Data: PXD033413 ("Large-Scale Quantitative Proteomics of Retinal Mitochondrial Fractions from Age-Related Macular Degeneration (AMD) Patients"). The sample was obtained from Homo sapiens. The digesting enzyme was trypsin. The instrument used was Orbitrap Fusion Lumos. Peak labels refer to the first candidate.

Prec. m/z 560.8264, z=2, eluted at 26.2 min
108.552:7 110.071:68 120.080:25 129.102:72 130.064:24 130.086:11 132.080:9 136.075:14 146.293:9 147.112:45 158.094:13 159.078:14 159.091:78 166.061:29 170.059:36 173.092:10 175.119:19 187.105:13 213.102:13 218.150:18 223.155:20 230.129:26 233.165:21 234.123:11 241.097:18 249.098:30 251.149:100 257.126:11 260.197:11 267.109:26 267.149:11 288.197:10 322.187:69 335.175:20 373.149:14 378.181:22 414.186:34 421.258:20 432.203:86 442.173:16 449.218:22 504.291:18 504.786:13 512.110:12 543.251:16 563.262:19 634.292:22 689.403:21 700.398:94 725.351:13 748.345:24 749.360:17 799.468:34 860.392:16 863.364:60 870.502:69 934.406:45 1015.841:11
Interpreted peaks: 110.071: Imm-H, 129.102: y1-H2O, 130.086: y1-NH3, 147.112: y1, 223.155: a2, 251.149: b2, 257.126: int. AAN, 322.187: b3, 421.258: b4, 504.291: y10^2+, 700.398: y7, 799.468: y8, 870.502: y9
Proposed peptides:
- LHAVPAANTVK | very high
Formula: C50H85N15O14
Monoisotopic mass: 1119.6400 Da
Precursor mass error: -1.6 ppm
Cleavages seen: 5 of 10
Protein's organism: Homo sapiens
Precursor neutral mass: 1119.638 Da
Order not fixed by the main ion series: P5-V10